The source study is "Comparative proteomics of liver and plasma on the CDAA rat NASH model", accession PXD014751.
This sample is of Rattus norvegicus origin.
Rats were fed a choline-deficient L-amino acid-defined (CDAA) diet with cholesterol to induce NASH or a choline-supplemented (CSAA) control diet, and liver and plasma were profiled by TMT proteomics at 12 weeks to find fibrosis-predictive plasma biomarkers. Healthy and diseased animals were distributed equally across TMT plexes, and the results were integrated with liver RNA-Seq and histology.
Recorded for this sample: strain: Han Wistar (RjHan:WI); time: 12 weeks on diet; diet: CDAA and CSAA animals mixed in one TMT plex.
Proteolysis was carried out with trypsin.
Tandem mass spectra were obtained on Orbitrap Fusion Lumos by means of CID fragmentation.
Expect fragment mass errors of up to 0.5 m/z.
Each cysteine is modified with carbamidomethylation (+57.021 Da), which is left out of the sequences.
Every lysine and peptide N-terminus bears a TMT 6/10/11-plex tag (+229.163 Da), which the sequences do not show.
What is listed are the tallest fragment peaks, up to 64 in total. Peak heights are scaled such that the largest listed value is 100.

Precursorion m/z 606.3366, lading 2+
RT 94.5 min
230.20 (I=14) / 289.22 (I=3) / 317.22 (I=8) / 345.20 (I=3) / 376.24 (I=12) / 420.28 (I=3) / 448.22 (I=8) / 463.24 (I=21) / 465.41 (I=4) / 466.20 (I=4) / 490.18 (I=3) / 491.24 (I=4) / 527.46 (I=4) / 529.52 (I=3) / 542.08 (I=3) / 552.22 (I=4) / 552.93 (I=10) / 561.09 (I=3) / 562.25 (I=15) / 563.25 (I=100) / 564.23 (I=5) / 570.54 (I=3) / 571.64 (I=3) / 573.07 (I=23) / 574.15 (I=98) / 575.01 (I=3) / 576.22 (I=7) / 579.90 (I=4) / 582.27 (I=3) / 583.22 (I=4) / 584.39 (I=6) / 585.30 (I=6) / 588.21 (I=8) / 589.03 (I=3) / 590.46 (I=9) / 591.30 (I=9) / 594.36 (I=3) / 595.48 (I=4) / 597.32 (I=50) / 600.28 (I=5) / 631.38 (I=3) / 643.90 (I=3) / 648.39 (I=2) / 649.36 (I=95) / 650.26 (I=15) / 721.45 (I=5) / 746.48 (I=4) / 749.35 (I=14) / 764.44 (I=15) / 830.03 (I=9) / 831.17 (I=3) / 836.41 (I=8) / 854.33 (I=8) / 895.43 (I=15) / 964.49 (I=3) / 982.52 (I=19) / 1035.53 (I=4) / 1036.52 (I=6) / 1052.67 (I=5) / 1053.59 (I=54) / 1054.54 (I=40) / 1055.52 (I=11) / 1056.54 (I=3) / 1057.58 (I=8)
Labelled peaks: 376.24 is y1 | 463.24 is y2 | 562.25 is y3 | 649.36 is y4 | 764.44 is y5 | 895.43 is y6 | 317.22 is b1 | 448.22 is b2 | 563.25 is b3 | 749.35 is b5 | 836.41 is b6 | 631.38 is y4-H2O | 746.48 is y5-H2O | 289.22 is a1 | 420.28 is a2 | 597.32 is precursor-H2O++ | 564.23 is b3 isotope
Proposed sequence: SMDSVSK
Posterior probability: 99%
Alternative assignments: none in contention
Calculated mass: 1210.6633 Da; Explained intensity: 45%; Cleavages seen: 6 of 6; From protein: N-acyl-aromatic-L-amino acid amidohydrolase (carboxylate-forming) (Acy3, Q5M876); Termini: one end was not made by the enzyme